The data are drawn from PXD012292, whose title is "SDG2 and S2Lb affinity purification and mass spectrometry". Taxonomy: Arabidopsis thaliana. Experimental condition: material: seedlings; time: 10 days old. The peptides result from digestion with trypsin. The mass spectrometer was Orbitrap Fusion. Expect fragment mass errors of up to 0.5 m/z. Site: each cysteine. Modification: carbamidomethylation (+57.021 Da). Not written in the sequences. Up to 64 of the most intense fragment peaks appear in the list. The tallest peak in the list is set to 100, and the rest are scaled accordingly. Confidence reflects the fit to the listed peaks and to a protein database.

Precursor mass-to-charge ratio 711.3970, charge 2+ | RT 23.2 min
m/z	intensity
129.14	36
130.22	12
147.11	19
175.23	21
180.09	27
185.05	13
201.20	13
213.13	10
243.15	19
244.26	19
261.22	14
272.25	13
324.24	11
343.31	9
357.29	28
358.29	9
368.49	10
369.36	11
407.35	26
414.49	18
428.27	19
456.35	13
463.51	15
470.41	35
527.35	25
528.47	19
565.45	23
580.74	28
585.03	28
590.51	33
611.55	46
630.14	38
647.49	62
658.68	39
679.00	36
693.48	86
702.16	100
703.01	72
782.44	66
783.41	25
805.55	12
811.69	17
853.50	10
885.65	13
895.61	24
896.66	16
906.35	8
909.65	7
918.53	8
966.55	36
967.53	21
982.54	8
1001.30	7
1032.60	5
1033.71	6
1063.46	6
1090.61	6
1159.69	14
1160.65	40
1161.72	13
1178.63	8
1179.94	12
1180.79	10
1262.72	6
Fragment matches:
147.11  y1 +K
244.26  y2 +P
782.44  y7
895.61  y8 +I
966.55  y9 +A
590.51  y11++ +NV
243.15  b2 +IE
357.29  b3 +N
456.35  b4 +V
527.35  b5 +A
1178.63  b11
129.14  y1-H2O
1160.65  b11-H2O
428.27  a4
702.16  prec-H2O++
358.29  b3 M+1
783.41  y7 M+1
896.66  y8 M+1
967.53  y9 M+1
1161.72  b11-H2O M+1
Top candidate: IENVAIGPNNRPK, secure
Modified residues: none
Molecular formula: C61H104N20O19
Precursor error: +0.6 ppm
Explained intensity: 39%
Neutral mass: 1420.779 Da
Order taken from the database: I1-E2, G7-R11